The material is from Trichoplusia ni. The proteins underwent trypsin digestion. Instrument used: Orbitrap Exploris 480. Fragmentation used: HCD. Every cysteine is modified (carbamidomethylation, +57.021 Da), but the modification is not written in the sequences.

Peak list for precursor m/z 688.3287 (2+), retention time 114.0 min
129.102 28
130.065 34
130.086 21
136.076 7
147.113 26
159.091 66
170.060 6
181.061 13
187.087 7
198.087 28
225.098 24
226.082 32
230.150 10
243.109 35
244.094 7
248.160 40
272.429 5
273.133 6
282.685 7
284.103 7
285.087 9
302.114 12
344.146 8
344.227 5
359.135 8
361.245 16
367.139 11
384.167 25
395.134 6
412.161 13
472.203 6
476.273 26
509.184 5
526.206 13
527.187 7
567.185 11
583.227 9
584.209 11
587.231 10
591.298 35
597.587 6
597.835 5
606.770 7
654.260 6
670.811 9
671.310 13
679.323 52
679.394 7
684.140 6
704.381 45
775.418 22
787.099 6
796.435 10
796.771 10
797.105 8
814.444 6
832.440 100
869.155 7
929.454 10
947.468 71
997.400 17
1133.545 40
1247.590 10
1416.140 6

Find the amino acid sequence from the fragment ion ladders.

Neutral precursor mass: 1374.643 Da, from m/z 688.3287 at charge 2+.

y-ion ladder, read starting at the C-terminus, from H2O plus a proton (19.018):
y1 147.113: +128.095 = K
y2 248.160: +101.047 = T
y3 361.245: +113.085 = L/I
y4 476.273: +115.028 = D
y5 591.298: +115.025 = D
y6 704.381: +113.083 = L/I
y7 775.418: +71.037 = A
y8 832.440: +57.022 = G
y9 947.468: +115.028 = D
y10 1133.545: +186.077 = W
y11 1247.590: +114.045 = N
What is left from the last y ion to MH+: 128.06 = Q

Matched to QNWDGALDDLTK, 1374.642 Da calc. The ladders do not distinguish L from I.

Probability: 99%
Fragment assignments:
| m/z | ion |
|---|---|
| 832.440 | y8 |
| 947.468 | y9 |
| 159.091 | immonium W |
| 679.323 | p-H2O++ |
| 704.381 | y6 |
| 1133.545 | y10 |
| 248.160 | y2 |
| 243.109 | b2 |
| 591.298 | y5 |
| 226.082 | b2-NH3 |
| 129.102 | y1-H2O |
| 147.113 | y1 |
| 476.273 | y4 |
| 225.098 | b2-H2O |
| 775.418 | y7 |
| 130.086 | y1-NH3 |
| 997.400 | b9-H2O |
| 361.245 | y3 |
| 412.161 | b3-NH3 |
| 526.206 | b4-H2O |
| 302.114 | int WD |
| 584.209 | b5-NH3 |
| 1247.590 | y11 |
| 929.454 | y9-H2O |
| 230.150 | y2-H2O |
| 583.227 | b5-H2O |
| 344.146 | int LDD |
| 359.135 | int WDG |
| 527.187 | b4-NH3 |
| 244.094 | int DGA |
| 654.260 | b6-H2O |